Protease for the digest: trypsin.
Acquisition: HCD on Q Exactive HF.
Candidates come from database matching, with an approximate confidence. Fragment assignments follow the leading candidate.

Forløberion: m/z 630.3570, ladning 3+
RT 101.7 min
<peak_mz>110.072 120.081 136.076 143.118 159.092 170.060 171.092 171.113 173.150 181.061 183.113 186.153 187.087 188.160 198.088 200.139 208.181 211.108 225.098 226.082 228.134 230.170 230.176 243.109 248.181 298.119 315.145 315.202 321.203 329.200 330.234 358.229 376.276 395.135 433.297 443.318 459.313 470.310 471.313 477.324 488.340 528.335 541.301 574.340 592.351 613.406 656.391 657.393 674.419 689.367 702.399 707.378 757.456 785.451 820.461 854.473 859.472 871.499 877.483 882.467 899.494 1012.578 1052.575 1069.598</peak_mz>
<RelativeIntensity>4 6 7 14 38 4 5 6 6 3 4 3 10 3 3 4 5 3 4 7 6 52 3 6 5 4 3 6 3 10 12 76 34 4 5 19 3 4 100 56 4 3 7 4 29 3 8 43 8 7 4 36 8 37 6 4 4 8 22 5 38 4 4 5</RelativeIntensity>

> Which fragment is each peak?
y1 +K(tmt) 376.28, y2 +T 477.32, y3 +D 592.35, y4 +D 707.38, y5 +L 820.46, y6 +G 877.48, b1 +(tmt)-Q 358.23, b2 +I 471.31, b3 +W 657.39, b4 +Q 785.45, b5 +N 899.49, b6 +L 1012.58, b7 +G 1069.60, y2-H2O 459.31, y3-H2O 574.34, y4-H2O 689.37, y6-H2O 859.47, b5-NH3 882.47, b7-NH3 1052.58, a1 330.23, a2 443.32, a4 757.46, a5 871.50, int(LG-CO) 143.12, int(LG) 171.11, int(NL-CO) 200.14, int(NL) 228.13, int(QN) 243.11, int(WQ) 315.15, immonium W 159.09, intact tag 230.17

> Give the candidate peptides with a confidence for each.
(tmt)-QIWQNLGLDDTK(tmt) [confident]

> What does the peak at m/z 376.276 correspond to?
The m/z 376.276 peak is y1, meaning the last residue (K), charge 1+.

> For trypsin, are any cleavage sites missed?
No, none.